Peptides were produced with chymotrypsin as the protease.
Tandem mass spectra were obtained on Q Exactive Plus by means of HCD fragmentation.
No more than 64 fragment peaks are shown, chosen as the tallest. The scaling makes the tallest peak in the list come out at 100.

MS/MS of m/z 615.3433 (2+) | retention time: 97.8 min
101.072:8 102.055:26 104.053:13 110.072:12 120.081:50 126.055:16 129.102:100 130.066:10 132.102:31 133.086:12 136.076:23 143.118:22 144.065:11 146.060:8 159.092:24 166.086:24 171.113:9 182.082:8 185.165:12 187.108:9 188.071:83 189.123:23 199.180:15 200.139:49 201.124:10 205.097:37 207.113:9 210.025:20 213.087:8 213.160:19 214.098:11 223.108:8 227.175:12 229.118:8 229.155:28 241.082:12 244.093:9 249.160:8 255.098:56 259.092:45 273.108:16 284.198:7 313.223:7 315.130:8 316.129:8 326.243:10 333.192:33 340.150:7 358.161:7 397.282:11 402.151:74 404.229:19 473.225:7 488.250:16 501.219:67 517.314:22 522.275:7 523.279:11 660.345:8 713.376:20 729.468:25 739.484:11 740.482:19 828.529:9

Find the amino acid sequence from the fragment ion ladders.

The 2+ precursor ion, m/z 615.3433, has neutral mass 1228.672 Da.

Beginning at water plus a proton (19.018), read the y ions from the C-terminus:
y1 205.097: +186.079 = W
y2 333.192: +128.095 = K
y3 404.229: +71.037 = A
y4 517.314: +113.085 = L/I
y6 729.468: +212.154 = a gap consistent with L/I + V
y7 828.529: +99.061 = V
Step from the last y ion to MH+: 401.15 = a stretch of undetermined residues

b series read N-terminus first; origin at a proton (1.007):
b1 144.065: +143.058 = T with the terminal +42.01
b2 273.108: +129.043 = E
b3 402.151: +129.043 = E
b4 501.219: +99.068 = V
b6 713.376: +212.157 = a gap consistent with L/I + V

Putting the steps together: [Acetyl]-TEEV(212.157 Da)LAKW. This is not a full sequence. L stands for leucine or isoleucine, which have the same mass.

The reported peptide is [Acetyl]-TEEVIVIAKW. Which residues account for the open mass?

Gap 212.157 -> IV (212.152)
Its calculated mass is 1228.670 Da, and the precursor gives 1228.672.

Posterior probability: 0.99
What each peak is: b3 = 402.151, b4 = 501.219, b2-H2O = 255.098, y1 = 205.097, y2 = 333.192, Imm-E = 102.055, y6 = 729.468, Imm-W = 159.092, y4 = 517.314, b6 = 713.376, y3 = 404.229, b2 = 273.108, b1 = 144.065, IVIA internal = 397.282, IVI internal = 326.243, y7 = 828.529, IAK internal = 313.223, EEV-H2O internal = 340.150, a4 = 473.225, EEV internal = 358.161, VIA internal = 284.198